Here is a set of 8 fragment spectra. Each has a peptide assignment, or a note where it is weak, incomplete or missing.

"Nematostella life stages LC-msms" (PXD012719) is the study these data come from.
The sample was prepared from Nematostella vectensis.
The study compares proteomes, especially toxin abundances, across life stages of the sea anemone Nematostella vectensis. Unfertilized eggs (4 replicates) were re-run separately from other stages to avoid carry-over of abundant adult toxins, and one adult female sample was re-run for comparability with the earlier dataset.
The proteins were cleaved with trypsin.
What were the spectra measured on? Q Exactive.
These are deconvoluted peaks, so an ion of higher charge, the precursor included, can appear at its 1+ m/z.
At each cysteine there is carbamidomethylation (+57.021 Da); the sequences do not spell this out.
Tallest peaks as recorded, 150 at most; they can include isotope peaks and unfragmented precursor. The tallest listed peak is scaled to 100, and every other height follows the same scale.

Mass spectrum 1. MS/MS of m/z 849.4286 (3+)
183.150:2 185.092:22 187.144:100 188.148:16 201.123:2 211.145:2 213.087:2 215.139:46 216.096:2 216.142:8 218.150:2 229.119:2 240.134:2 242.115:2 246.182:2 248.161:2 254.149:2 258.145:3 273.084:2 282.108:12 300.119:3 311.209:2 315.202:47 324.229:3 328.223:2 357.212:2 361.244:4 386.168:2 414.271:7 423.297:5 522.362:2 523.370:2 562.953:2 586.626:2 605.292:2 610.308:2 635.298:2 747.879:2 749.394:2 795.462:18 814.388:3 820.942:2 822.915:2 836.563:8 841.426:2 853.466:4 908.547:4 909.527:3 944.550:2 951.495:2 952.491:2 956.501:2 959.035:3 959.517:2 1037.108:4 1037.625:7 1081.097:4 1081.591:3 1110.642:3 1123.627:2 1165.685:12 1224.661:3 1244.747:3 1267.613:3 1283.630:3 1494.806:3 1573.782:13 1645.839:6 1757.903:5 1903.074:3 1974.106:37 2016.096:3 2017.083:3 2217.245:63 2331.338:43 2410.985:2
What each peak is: [(248.161, "y2"), (361.244, "y3"), (795.462, "y7"), (908.547, "y8"), (1123.627, "y10"), (215.139, "b2"), (956.501, "y17-H2O++"), (187.144, "a2"), (328.223, "int. ILT"), (188.148, "a2 13C"), (216.142, "b2 13C")]
Sequence: TITEDGLEMNFATNTLGTYILTK (85%); else anything else (15%)
Precursor error: +0.7 ppm | Share of listed intensity explained: 33% | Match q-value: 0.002 | Observed mass: 2545.264 Da

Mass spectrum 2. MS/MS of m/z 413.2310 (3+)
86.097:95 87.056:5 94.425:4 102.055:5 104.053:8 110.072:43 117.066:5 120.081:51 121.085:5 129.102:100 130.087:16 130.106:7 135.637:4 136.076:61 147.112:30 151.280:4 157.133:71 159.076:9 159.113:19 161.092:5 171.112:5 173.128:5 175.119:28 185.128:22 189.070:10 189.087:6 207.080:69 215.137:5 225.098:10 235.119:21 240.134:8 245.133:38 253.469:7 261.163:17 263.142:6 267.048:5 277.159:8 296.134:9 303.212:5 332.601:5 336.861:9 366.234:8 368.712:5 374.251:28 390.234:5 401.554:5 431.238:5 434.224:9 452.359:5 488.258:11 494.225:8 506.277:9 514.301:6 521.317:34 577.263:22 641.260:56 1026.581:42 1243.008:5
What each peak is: [(175.119, "y1"), (303.212, "y2"), (374.251, "y3"), (521.317, "y4"), (261.163, "y4++"), (366.234, "y6++"), (1026.581, "y9"), (87.056, "a1"), (296.134, "int. HSA"), (86.097, "immonium L/I"), (110.072, "immonium H"), (120.081, "immonium F"), (121.085, "immonium F 13C")]
Sequence: NPHSAPLFAKR (70%); else anything else (30%)
Observed mass: 1236.671 Da

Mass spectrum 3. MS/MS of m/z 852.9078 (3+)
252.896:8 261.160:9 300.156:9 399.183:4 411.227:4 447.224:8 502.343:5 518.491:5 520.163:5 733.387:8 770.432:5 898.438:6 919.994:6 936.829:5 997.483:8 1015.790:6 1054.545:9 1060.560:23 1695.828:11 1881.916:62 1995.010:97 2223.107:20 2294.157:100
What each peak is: -
Sequence: none found
Observed mass: 2555.702 Da

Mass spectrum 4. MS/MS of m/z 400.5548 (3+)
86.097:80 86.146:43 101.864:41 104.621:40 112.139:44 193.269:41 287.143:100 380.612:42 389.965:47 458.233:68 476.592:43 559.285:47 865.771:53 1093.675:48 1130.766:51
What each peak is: [(458.233, "y4"), (559.285, "y5"), (86.097, "immonium L/I")]
Sequence: RKENLTDAPR (60%); else anything else (40%)
Observed mass: 1198.643 Da

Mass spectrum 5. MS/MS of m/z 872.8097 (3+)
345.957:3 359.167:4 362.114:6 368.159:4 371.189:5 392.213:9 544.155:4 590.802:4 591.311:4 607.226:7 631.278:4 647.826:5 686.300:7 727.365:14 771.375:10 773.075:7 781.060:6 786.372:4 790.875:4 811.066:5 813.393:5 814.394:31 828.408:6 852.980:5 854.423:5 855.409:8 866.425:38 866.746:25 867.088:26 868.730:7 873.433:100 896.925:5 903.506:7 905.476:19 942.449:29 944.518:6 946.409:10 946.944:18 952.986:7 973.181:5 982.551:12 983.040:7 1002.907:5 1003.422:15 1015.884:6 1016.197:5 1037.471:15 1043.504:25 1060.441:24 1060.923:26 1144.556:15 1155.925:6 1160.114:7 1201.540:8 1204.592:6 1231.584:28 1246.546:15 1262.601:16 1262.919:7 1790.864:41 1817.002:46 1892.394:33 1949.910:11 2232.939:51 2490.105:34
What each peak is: -
Sequence: unidentified
Observed mass: 2615.407 Da

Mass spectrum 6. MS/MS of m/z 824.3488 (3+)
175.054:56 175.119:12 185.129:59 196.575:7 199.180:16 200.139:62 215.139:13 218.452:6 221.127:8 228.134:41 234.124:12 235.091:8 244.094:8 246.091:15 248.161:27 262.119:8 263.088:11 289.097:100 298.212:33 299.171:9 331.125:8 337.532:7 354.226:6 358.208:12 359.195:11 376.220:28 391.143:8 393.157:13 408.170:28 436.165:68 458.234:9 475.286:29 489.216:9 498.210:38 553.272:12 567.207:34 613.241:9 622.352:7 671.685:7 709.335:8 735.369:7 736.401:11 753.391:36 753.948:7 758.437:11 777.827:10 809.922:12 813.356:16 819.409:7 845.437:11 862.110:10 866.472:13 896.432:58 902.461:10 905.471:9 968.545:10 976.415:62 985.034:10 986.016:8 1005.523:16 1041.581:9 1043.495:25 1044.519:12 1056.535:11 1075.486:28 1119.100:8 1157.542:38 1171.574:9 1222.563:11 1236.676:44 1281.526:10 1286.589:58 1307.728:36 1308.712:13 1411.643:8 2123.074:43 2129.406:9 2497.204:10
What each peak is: -
Sequence: no peptide assigned
Observed mass: 2470.025 Da

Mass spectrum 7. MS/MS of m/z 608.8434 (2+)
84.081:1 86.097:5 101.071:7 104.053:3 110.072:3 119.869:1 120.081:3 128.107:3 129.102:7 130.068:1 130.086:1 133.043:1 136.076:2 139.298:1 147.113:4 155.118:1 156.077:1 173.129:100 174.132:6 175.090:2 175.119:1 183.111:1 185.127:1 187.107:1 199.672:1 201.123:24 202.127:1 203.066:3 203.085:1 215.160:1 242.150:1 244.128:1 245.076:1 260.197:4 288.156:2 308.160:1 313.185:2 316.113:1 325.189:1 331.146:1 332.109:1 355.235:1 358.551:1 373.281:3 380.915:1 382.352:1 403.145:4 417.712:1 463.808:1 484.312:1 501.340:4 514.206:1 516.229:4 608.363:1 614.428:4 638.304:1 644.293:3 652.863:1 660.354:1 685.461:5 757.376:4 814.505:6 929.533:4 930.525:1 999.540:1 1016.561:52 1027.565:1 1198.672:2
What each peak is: [(147.113, "y1"), (260.197, "y2"), (373.281, "y3"), (929.533, "y9"), (1016.561, "y10"), (201.123, "b2"), (288.156, "b3"), (757.376, "b8"), (129.102, "y1-H2O"), (130.086, "y1-NH3"), (999.540, "y10-NH3"), (183.111, "b2-H2O"), (173.129, "a2"), (187.107, "int. SV"), (203.066, "int. DS"), (84.081, "immonium K-NH3"), (86.097, "immonium L/I"), (174.132, "a2 13C"), (202.127, "b2 13C")]
Sequence: SLSVADSPSLLK (85%); else anything else (15%)
Precursor error: +1.0 ppm | Share of listed intensity explained: 73% | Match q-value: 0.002 | Observed mass: 1215.672 Da

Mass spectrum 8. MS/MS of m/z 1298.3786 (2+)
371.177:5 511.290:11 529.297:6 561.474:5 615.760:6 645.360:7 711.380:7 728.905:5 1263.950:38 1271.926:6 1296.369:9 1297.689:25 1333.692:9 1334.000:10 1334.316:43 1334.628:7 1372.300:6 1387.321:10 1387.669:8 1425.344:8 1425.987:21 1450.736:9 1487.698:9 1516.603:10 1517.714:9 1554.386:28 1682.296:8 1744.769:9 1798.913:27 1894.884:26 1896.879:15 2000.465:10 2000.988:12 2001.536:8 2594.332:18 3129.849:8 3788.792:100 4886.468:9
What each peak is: -
Sequence: no reliable match
Observed mass: 2594.743 Da